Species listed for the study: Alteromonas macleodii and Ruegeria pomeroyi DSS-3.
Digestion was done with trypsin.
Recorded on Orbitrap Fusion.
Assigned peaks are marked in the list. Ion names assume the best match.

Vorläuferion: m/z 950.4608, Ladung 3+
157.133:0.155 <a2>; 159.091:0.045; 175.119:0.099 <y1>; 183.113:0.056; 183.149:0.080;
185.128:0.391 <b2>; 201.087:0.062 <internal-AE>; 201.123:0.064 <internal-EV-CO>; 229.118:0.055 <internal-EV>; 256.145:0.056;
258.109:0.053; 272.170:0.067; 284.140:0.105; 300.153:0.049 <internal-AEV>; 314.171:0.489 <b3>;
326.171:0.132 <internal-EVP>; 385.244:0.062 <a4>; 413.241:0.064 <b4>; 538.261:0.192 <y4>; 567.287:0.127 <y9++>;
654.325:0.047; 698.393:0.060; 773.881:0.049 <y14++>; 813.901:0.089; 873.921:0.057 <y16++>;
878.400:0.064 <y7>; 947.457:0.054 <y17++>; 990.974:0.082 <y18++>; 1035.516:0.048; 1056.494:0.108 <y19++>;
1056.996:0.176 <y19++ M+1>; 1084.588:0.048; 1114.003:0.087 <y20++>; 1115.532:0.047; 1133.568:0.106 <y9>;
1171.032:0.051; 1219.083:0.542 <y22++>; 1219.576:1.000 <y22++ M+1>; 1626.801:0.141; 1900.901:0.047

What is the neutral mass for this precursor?
In daltons, 2848.361, from (m/z − 1.00728) × 3.

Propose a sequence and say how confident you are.
- LAEVPLDMSFAEALGGDVRPQDAYER - near certain
Further peaks fit a co-eluting peptide: AGEPWLQEVTLPAQMDWSLSGPGKPR (3+, m/z 950.81): b3 258.109, y2 272.170, b6 654.325, y7 698.393, y10 1084.588, y15 1626.801